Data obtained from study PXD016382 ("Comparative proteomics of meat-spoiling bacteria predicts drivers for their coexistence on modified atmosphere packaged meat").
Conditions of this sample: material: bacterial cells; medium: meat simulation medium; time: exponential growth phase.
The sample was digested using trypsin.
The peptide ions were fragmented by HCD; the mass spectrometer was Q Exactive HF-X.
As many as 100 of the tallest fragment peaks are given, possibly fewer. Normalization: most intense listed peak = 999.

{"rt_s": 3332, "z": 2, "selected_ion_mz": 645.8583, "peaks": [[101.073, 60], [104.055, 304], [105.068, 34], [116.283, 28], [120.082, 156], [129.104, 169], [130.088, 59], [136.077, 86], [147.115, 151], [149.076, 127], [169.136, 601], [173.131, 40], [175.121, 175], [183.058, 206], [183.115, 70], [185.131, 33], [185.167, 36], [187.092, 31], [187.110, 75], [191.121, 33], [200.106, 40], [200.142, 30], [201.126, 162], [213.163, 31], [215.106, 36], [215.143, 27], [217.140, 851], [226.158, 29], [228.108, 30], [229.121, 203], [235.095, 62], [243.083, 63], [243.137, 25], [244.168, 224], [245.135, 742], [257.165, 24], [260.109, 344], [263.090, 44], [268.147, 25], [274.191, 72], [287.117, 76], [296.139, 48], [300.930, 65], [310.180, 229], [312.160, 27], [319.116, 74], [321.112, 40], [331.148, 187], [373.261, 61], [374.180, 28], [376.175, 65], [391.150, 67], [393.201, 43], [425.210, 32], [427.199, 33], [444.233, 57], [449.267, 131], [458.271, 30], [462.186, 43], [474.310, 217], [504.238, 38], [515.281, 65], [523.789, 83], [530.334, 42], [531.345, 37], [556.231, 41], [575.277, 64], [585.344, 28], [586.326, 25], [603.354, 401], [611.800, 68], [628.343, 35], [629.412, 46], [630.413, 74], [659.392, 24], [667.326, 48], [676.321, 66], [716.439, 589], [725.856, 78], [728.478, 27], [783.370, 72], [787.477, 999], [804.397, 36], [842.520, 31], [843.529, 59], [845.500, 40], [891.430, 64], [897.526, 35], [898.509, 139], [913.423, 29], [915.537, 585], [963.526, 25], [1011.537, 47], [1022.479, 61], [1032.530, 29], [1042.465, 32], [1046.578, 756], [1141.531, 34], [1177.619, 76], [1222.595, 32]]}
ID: LMMQALETVVR
Probability correct: 99%
Formula: C55H99N15O16S2
Calculated monoisotopic mass: 1289.6836 Da
Share of listed intensity explained: 64%
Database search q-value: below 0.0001
Residues whose order the peaks leave open: none
Fragment matches: 787.477: y7; 217.140: a2; 1046.578: y9; 245.135: b2; 716.439: y6; 915.537: y8; 603.354: y5; 260.109: MQ internal; 104.055: imm(M); 474.310: y4; 331.148: MQA internal; 175.121: y1; 201.126: TV internal; 898.509: y8-NH3; 449.267: y8-H2O(2+); 523.789: y9(2+); 1177.619: y10; 274.191: y2; 183.115: TV-H2O internal; 391.150: MMQ internal; 376.175: b3; 515.281: y9-NH3(2+); 575.277: b5; 235.095: MM-CO internal; 373.261: y3; 101.073: imm(Q); 444.233: MQAL internal; 263.090: MM internal; 462.186: MMQA internal; 173.131: TV-CO internal; 200.106: QA internal; 504.238: b4; 897.526: y8-H2O; 185.131: AL internal; 458.271: y8(2+); 585.344: y5-H2O; 215.143: LE-CO internal; 243.137: LE internal; 586.326: y5-NH3; 257.165: y2-NH3